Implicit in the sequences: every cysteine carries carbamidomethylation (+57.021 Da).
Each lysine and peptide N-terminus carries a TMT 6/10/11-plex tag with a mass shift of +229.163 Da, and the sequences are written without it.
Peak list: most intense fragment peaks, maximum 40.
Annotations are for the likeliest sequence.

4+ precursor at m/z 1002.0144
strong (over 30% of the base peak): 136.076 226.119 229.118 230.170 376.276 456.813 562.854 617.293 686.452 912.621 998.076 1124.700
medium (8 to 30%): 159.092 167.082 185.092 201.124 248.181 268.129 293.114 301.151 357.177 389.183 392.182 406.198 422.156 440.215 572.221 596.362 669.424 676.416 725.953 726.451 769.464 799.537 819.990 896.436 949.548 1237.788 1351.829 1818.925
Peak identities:
ion	m/z
y1	376.276
y4	686.452
y5	799.537
y6	912.621
y6++	456.813
y8	1124.700
y8++	562.854
y9	1237.788
y10	1351.829
y10++	676.416
y11++	725.953
y12++	769.464
y13++	819.990
y16++	949.548
y17++	998.076
y4-NH3	669.424
int PS-H2O	167.082
int PS	185.092
int LS	201.124
int PQ	226.119
int LD	229.118
int SVN	301.151
int PSTA	357.177
int PQY	389.183
int YLD	392.182
int NIPD	440.215
int PQYLD	617.293
immonium Y	136.076
whole tag	230.170
y11++ isotope	726.451
Shortlist: {"YELSEEGDEPQYLDLPSTATSVNIPDLLPGRK": "highly likely"}
PTMs: only the fixed ones
Molecular formula: C172[13C]8H284N40[15N]2O60
Monoisotopic mass: 4004.0672 Da
Protein: Fibronectin (FN1, P02751)
Residues: 754-785
Protein's organism: Homo sapiens
Neutral mass: 4004.028 Da

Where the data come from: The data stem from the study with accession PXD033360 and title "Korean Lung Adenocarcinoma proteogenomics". The biological source of the sample is Homo sapiens. Recorded for this sample: material: lung tissue; clinical group: never-smoker lung adenocarcinoma without EGFR or ALK alteration; extract: tryptic peptides, high-pH reversed-phase fraction, global proteome; fraction: 6. enzyme=trypsin. Measured on Q Exactive (HCD).